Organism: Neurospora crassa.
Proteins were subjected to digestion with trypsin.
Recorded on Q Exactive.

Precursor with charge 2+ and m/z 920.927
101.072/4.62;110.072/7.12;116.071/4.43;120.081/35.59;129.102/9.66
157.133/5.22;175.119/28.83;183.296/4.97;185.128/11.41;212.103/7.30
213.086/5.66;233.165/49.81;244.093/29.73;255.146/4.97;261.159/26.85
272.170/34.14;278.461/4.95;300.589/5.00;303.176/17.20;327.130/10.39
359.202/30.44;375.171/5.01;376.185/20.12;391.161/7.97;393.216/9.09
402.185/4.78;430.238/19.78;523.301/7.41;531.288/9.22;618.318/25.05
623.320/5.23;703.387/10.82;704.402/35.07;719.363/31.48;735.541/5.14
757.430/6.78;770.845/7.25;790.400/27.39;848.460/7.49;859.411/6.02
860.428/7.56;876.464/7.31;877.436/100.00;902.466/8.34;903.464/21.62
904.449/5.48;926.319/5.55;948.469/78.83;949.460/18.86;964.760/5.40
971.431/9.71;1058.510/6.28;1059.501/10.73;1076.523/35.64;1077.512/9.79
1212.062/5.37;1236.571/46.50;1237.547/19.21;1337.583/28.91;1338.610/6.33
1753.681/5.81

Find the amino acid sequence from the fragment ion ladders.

The 2+ precursor ion, m/z 920.927, has neutral mass 1839.839 Da.

The y series is read from the C-terminus and starts from water plus a proton (19.018):
y1 175.119: +156.101 = R
y2 272.170: +97.051 = P
y3 359.202: +87.032 = S
y4 430.238: +71.036 = A
y5 531.288: +101.050 = T
y6 618.318: +87.030 = S
y7 719.363: +101.045 = T
y8 790.400: +71.037 = A
y9 877.436: +87.036 = S
y10 948.469: +71.033 = A
y11 1076.523: +128.054 = Q
y12 1236.571: +160.048 = C(+57.02)
Intact peptide (MH+) less the final y ion: 604.28 = an open gap

Series: b; read from: N-terminus; start: a proton (1.007):
b2 261.159: +260.152 = a gap that fits F + L/I (order open)
b3 376.185: +115.026 = D

b 376.185 plus y 1236.571 differs from the neutral mass plus two protons by 229.10 = a gap that fits Q + T (order open)

The steps fix [260.152]D[229.10]C(cam)QASATSTASPR, where a mass stands for residues that they leave open.

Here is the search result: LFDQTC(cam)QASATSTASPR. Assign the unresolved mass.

Gap 260.152 -> LF (260.152)
Gap 229.10 -> QT (229.106)
Total: 1839.842 Da calculated, 1839.839 Da from the precursor.

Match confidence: 99%
Fragment assignments:
| m/z | ion |
|---|---|
| 101.072 | imm Q |
| 120.081 | imm F |
| 175.119 | y(1) |
| 233.165 | a(2) |
| 244.093 | internal DQ |
| 255.146 | y(2)-NH3 |
| 261.159 | b(2) |
| 272.170 | y(2) |
| 359.202 | y(3) |
| 376.185 | b(3) |
| 391.161 | internal FDQ |
| 430.238 | y(4) |
| 531.288 | y(5) |
| 618.318 | y(6) |
| 719.363 | y(7) |
| 790.400 | y(8) |
| 859.411 | y(9)-H2O |
| 877.436 | y(9) |
| 948.469 | y(10) |
| 1058.510 | y(11)-H2O |
| 1059.501 | y(11)-NH3 |
| 1076.523 | y(11) |
| 1236.571 | y(12) |